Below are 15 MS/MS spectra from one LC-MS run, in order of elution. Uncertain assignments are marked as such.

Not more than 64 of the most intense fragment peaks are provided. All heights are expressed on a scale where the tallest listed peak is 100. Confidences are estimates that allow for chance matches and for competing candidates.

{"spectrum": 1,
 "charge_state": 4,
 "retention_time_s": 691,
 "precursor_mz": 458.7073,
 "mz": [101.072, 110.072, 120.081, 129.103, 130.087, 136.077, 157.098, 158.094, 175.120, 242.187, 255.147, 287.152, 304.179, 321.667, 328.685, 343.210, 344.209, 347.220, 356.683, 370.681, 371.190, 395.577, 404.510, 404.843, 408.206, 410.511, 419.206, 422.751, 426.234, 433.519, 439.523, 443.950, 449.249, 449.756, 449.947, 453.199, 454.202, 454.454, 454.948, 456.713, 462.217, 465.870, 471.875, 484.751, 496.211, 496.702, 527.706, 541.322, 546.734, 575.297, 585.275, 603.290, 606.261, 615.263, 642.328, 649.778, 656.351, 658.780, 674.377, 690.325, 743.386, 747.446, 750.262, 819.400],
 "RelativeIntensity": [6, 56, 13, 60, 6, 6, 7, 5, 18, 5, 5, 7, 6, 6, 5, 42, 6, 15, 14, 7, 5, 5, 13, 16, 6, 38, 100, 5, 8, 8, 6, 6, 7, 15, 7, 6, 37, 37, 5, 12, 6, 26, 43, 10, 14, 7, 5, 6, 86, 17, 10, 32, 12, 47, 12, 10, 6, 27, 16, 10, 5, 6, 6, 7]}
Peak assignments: no ion series assigned
Top hit: not identified

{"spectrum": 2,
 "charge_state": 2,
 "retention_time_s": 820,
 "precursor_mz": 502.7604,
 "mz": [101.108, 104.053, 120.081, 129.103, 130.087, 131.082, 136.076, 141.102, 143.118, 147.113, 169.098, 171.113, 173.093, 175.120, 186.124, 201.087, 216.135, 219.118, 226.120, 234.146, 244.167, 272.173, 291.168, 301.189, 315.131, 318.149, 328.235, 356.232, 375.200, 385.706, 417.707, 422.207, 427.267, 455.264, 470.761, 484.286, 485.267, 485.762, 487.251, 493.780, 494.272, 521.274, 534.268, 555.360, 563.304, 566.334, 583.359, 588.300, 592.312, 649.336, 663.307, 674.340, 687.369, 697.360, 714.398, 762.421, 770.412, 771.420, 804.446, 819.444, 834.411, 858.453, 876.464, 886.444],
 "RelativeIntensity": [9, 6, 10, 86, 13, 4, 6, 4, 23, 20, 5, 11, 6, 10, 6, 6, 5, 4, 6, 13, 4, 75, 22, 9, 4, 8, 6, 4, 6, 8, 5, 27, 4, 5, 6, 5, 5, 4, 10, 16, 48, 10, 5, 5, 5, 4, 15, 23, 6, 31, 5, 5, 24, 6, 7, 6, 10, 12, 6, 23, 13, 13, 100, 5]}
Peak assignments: no ion series assigned
Top hit: unassigned

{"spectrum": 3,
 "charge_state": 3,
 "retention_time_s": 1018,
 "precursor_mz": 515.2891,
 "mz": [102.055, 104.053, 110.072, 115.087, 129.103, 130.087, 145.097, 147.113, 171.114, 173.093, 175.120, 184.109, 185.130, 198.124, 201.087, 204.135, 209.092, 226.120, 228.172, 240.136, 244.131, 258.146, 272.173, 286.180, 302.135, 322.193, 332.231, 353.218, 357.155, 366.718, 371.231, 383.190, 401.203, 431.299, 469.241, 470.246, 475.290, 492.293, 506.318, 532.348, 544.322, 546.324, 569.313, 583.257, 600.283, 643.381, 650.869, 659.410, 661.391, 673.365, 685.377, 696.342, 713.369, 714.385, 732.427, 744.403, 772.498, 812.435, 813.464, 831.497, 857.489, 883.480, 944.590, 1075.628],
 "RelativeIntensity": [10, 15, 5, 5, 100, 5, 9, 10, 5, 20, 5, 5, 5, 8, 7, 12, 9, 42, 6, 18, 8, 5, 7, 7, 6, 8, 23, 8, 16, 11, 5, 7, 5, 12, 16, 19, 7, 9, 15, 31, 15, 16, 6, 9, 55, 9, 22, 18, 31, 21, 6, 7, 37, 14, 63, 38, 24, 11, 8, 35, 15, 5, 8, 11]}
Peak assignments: 147.113 [y1 +K], 204.135 [y2 +G], 332.231 [y3 +K], 431.299 [y4 +V], 532.348 [y5 +T], 661.391 [y6 +E], 732.427 [y7 +A], 366.718 [y7(2+)], 831.497 [y8 +V], 944.590 [y9 +I], 600.283 [b5], 713.369 [b6 +I], 812.435 [b7 +V], 883.480 [b8 +A], 129.103 [y1-18], 130.087 [y1-17], 643.381 [y6-18], 322.193 [y6-18(2+)], 583.257 [b5-17], 696.342 [b6-17], 685.377 [a6], 302.135 [int. AET], 401.203 [int. VAET], 102.055 [imm(E)], 104.053 [imm(M)]
Top hit: [Acetyl]-GKPQM[Oxidation]IVAETVKGK
Estimated probability: 90%
Other contenders: GK[Acetyl]PQM[Oxidation]IVAETVKGK (prob. 5%)
Too few site-determining ions to place the modification firmly.
Calculated monoisotopic mass: 1542.8440 Da; Error: +1.0 ppm; From protein: Transketolase (GFC01_14715, A0A6N7IVE3)

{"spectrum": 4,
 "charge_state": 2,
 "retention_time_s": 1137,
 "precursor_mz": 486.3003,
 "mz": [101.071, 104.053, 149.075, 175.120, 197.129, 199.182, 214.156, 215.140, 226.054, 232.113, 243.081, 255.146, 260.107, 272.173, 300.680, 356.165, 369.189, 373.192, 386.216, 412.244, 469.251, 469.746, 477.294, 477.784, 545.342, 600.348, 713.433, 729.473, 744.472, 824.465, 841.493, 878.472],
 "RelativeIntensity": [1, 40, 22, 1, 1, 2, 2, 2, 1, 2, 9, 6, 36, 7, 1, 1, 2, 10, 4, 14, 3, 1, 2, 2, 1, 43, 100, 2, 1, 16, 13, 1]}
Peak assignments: 175.120 [y1 +R], 545.342 [y4 +EKL], 729.473 [y6 +AL], 215.140 [a2], 477.294 [precursor-18(2+)], 477.784 [precursor-17(2+)]
Top hit: EIALEKLR
Estimated probability: 40%
Other contenders: nothing close
Apparently also in the isolation window: MQLITNPR, 2+, precursor 486.77. Ions: 260.107 [b2], 272.173 [y2], 373.192 [b3], 386.216 [y3], 600.348 [y5], 713.433 [y6], 841.493 [y7]

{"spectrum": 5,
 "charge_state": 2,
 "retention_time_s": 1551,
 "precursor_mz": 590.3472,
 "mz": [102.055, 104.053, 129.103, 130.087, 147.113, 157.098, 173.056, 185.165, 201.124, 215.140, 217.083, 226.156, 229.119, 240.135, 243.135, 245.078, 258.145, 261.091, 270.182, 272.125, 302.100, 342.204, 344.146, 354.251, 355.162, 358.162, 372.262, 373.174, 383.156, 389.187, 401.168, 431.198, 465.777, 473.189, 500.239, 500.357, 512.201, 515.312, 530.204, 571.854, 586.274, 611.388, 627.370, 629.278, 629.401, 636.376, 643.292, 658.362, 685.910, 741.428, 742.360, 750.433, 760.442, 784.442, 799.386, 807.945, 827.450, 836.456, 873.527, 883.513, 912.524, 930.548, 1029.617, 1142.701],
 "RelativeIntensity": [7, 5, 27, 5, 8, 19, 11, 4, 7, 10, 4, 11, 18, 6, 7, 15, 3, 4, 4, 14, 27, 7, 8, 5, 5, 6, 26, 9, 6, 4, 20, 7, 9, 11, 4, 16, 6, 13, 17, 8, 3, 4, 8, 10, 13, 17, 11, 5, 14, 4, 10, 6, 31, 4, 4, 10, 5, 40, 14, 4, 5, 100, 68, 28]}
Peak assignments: no ion series assigned
Top hit: no reliable match

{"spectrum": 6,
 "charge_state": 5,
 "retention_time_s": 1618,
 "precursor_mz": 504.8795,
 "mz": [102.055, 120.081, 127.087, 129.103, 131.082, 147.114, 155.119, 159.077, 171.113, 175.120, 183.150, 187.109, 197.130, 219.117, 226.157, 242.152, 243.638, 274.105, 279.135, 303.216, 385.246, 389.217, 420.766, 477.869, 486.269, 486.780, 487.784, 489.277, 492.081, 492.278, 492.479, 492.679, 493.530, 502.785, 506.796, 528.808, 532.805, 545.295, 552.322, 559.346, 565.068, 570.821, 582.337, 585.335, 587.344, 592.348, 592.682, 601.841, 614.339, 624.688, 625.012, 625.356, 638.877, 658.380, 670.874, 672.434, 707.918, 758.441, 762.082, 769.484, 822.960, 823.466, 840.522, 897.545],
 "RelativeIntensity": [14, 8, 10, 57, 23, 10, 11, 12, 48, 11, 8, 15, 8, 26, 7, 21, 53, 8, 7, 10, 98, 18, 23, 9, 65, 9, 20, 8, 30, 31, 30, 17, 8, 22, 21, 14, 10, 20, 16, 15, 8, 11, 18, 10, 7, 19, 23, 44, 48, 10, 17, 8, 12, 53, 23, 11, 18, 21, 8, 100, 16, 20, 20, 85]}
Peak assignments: 147.114 [y1 +K], 389.217 [y4 +GGQ], 486.269 [y5 +P], 243.638 [y5(2+)], 585.335 [y6 +V], 506.796 [y10(2+)], 592.348 [y16(3+)], 129.103 [y1-18], 219.117 [a2], 492.081 [precursor-64(5+)], 102.055 [imm(E)], 120.081 [imm(F)], 492.278 [precursor-64(5+) iso1], 492.479 [precursor-64(5+) iso2], 492.679 [precursor-64(5+) iso3], 592.682 [y16(3+) iso1]
Top hit: M[Oxidation]VEQELPKYFKVGEIKVPGGQK
Estimated probability: 90%
Other contenders: nothing close
Calculated monoisotopic mass: 2519.3458 Da; Error: +6.1 ppm; From protein: 2-oxoglutarate ferredoxin oxidoreductase subunit beta (SAMN02745219_02101, A0A1M6HU90)

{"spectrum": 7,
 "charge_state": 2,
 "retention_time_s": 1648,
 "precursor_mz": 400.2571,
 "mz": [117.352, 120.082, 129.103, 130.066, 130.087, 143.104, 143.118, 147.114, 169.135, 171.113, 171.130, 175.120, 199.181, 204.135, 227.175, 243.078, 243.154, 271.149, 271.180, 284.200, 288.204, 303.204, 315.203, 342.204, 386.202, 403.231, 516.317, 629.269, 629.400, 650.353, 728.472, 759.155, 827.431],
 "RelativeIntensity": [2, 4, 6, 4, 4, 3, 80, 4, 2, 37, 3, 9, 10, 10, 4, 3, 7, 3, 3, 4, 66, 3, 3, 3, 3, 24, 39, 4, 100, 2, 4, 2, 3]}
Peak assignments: 175.120 [y1 +R], 288.204 [y2 +L], 403.231 [y3 +D], 516.317 [y4 +L], 629.400 [y5 +I], 315.203 [y5(2+)], 728.472 [y6 +V], 171.113 [b2 +AV], 284.200 [b3 +I], 271.180 [y2-17], 386.202 [y3-17], 143.118 [a2], 199.181 [int. IL-28], 227.175 [int. IL], 342.204 [int. ILD]
Top hit: AVILDLR
Estimated probability: 65%
Other contenders: AVLLDIR (prob. 30%)
The sequence fits with Ile and with Leu.

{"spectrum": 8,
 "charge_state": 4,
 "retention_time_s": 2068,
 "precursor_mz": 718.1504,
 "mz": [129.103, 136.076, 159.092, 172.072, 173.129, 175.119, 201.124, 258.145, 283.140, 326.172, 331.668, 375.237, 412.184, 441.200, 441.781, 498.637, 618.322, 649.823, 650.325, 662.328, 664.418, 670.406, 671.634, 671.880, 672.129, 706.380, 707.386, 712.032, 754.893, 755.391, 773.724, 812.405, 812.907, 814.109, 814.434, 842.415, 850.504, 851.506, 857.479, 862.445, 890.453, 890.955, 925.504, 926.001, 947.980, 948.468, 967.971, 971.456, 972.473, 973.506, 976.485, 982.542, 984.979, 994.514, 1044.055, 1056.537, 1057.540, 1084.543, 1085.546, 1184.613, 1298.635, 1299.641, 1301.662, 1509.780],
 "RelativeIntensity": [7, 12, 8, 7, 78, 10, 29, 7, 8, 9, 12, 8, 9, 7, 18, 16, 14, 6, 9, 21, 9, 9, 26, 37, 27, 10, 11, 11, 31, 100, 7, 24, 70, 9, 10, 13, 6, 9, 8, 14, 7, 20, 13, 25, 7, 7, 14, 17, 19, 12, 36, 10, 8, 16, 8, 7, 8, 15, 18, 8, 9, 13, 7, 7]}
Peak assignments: 175.119 [y1 +R], 670.406 [y5], 441.781 [y7(2+) +VI], 498.637 [y12(3+)], 857.479 [y21(3+)], 671.634 [y22(4+) +I], 994.514 [b17(2+)], 1044.055 [b18(2+) +V], 136.076 [imm(Y)], 671.880 [y22(4+) iso1], 672.129 [y22(4+) iso2]
Top hit: ADIIVERETYADLLRNDVIPERLR
Estimated probability: 45%
Other contenders: nothing close
Apparently also in the isolation window: SLGNGVDPIDVIESHGADSLR, 3+, precursor 717.69. Ions: 201.124 [b2], 258.145 [b3], 375.237 [y3], 618.322 [y6], 842.415 [y8], 971.456 [y9], 1084.543 [y10], 1298.635 [y12]

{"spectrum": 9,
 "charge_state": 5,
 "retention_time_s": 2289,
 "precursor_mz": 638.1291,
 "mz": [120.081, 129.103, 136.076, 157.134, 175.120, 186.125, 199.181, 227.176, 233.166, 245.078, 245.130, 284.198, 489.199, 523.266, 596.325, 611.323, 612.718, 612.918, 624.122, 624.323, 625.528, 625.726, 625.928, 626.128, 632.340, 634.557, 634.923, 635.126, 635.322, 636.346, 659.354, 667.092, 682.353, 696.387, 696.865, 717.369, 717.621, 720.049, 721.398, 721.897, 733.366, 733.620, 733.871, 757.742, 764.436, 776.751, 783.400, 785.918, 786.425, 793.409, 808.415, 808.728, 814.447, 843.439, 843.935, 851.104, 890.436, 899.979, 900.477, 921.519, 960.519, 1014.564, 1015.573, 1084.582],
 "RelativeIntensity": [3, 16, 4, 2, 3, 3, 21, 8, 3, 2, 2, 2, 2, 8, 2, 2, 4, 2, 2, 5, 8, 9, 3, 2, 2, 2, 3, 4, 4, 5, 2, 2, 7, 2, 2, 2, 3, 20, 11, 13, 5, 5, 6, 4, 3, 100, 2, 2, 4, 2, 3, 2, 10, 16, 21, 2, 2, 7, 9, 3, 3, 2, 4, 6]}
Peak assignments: no ion series assigned
Top hit: no peptide assigned

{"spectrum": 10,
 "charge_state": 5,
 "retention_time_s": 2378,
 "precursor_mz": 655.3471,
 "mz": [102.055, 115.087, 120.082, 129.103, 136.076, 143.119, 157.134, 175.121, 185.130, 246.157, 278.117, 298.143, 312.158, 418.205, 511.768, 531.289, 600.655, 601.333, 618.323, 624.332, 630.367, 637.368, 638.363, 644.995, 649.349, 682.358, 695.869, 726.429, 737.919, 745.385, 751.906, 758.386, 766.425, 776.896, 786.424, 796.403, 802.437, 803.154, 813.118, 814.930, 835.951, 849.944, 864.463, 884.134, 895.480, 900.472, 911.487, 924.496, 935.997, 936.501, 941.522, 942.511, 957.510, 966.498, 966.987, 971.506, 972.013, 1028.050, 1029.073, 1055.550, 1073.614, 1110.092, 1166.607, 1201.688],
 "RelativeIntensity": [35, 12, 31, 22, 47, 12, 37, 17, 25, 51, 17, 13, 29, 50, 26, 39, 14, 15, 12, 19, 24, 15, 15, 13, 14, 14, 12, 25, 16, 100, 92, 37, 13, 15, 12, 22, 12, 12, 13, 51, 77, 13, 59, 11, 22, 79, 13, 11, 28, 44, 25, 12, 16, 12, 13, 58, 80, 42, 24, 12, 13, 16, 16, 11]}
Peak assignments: 175.121 [y1 +R], 246.157 [y2 +A], 418.205 [y4 +GD], 531.289 [y5 +L], 630.367 [y6 +V], 745.385 [y7 +D], 941.522 [y9 +PV], 1055.550 [y10 +N], 942.511 [y18(2+)], 751.906 [b13(2+)], 835.951 [b15(2+) +PA], 900.472 [b16(2+) +E], 600.655 [b16(3+)], 935.997 [b17(2+) +A], 624.332 [b17(3+)], 971.506 [b18(2+) +A], 1028.050 [b19(2+) +L], 1166.607 [b21(2+) +YN], 924.496 [y9-17], 157.134 [int. AL-28], 185.130 [int. AL], 278.117 [int. YN], 298.143 [int. PAE], 312.158 [int. PVD], 102.055 [imm(E)], 120.082 [imm(F)], 136.076 [imm(Y)], 936.501 [b17(2+) iso1], 972.013 [b18(2+) iso1]
Top hit: [Acetyl]-FTKETIEDLRGGLPAEAALYNPVDVLGDAR
Estimated probability: 80%
Other contenders: FTK[Acetyl]ETIEDLRGGLPAEAALYNPVDVLGDAR (prob. 20%)
Too few site-determining ions to place the modification firmly.
From protein: Acetyltransferase (SAMN02745219_01243, A0A1M6ELP2)

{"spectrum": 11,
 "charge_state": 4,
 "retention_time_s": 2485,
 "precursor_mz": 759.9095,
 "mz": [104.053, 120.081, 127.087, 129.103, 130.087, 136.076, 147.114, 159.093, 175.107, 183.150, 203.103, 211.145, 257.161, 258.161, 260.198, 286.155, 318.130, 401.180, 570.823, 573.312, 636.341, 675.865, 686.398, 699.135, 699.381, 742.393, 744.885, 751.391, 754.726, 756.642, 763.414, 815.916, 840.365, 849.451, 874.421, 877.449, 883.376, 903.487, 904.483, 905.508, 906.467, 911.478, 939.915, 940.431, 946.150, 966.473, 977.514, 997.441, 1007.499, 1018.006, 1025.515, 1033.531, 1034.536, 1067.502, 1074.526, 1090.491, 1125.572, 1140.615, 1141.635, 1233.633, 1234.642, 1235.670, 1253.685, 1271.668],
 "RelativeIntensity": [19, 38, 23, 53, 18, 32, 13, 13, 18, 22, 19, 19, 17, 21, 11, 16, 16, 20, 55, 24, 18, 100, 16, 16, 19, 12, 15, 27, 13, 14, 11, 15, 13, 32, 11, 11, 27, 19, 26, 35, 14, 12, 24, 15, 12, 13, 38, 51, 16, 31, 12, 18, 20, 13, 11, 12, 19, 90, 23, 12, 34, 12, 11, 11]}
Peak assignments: no ion series assigned
Top hit: unknown

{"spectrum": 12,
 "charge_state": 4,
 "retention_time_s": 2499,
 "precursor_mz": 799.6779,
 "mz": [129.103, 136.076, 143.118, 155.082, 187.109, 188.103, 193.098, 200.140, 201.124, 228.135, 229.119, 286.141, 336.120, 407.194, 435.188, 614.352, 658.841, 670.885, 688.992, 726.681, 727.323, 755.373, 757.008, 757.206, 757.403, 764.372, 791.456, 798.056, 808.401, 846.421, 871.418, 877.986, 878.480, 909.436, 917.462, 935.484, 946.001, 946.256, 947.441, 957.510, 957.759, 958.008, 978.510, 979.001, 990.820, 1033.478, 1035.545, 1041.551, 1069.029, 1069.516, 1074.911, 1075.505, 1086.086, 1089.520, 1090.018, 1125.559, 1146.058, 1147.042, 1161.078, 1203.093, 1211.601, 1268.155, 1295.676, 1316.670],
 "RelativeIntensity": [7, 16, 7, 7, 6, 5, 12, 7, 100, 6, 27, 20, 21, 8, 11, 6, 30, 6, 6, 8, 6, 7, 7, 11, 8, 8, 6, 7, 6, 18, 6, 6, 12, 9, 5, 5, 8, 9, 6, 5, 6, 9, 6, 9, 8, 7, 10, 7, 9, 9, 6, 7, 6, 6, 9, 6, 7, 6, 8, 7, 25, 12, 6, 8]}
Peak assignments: no ion series assigned
Top hit: unassigned

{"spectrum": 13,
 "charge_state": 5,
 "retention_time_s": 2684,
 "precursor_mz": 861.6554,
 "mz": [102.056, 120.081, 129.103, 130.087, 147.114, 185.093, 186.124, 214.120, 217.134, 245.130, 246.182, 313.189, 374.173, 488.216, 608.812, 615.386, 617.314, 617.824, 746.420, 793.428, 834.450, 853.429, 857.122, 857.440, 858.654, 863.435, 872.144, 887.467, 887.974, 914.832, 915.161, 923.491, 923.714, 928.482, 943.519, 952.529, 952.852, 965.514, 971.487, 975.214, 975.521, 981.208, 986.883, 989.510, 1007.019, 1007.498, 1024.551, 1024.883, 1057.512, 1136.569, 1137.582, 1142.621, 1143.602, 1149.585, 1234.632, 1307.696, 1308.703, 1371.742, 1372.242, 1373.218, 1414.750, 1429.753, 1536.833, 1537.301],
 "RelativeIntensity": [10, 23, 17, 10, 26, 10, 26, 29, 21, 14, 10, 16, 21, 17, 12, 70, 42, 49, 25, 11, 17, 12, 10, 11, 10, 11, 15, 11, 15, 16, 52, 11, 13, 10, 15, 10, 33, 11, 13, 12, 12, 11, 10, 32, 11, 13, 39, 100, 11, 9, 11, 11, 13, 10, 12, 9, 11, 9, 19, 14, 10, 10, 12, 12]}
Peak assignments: 147.114 [y1 +K], 246.182 [y2 +V], 615.386 [y6], 746.420 [y7 +M], 989.510 [y9 +EN], 1136.569 [y10 +F], 617.314 [y11(2+) +P], 1137.582 [y20(2+)], 214.120 [b2 +NV], 313.189 [b3 +V], 887.467 [b16(2+)], 965.514 [b18(2+) +GV], 1371.742 [b25(2+)], 914.832 [b25(3+)], 952.529 [b26(3+) +L], 1024.551 [b28(3+) +TD], 129.103 [y1-18], 130.087 [y1-17], 971.487 [y9-18], 608.812 [y11-17(2+)], 1007.019 [b19-18(2+)], 186.124 [a2], 374.173 [int. PFE], 488.216 [int. PFEN], 102.056 [imm(E)], 120.081 [imm(F)], 887.974 [b16(2+) iso1], 1024.883 [b28(3+) iso1], 1372.242 [b25(2+) iso1]
Top hit: NVVLEKKFGSPMITNDGVTIAREIELTDPFENMGAQLVK
Estimated probability: 90%
Other contenders: nothing close
Calculated monoisotopic mass: 4303.2232 Da; Error: +4.0 ppm; From protein: Chaperonin GroEL (groEL, A0A1M6E6S5)

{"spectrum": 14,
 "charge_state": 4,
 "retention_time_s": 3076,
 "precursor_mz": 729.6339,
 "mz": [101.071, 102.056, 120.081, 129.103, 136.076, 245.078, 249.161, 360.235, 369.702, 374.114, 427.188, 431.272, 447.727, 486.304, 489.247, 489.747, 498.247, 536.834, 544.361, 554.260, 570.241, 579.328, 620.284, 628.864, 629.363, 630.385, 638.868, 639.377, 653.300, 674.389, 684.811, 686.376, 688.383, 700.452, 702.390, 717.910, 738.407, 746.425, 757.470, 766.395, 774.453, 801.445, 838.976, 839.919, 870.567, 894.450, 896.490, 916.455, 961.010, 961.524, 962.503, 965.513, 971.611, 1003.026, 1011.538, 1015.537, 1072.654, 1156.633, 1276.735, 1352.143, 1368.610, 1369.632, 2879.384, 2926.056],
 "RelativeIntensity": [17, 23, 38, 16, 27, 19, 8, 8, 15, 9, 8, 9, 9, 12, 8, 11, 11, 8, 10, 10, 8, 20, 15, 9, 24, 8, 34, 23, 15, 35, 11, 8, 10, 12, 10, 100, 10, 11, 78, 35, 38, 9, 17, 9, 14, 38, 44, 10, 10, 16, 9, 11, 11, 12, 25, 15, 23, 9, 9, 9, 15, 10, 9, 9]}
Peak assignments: no ion series assigned
Top hit: unidentified

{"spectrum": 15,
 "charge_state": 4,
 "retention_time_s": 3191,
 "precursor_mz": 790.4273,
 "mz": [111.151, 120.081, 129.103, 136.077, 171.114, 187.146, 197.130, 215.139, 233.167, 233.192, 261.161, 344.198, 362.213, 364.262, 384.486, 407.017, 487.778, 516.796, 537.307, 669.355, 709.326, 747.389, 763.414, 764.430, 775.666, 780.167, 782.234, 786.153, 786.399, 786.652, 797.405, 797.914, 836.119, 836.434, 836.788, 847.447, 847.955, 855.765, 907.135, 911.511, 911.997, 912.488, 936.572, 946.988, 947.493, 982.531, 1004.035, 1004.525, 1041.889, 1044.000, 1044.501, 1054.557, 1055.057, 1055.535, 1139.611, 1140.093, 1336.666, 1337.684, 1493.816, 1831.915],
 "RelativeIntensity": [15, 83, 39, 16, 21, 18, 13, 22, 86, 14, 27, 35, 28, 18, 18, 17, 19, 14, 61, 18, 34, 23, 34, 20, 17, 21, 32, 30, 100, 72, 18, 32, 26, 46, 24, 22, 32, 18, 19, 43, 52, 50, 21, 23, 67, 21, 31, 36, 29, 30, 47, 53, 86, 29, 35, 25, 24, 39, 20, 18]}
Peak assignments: no ion series assigned
Top hit: no reliable match

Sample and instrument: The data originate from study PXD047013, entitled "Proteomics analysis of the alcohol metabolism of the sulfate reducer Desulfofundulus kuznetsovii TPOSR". The origin of the sample is Desulfofundulus sp. TPOSR. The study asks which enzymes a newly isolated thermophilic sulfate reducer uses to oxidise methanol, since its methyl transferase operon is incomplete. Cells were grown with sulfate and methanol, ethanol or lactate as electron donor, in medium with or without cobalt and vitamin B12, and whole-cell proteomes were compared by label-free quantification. Sample details: strain: TPOSR (DSM 110707); genome: GCF_011393055.1; material: cells; treatment: lactate (20 mM) as electron donor; time: mid-exponential phase. Digestion enzyme: trypsin. Precursors were fragmented using HCD; instrument: Orbitrap Exploris 480.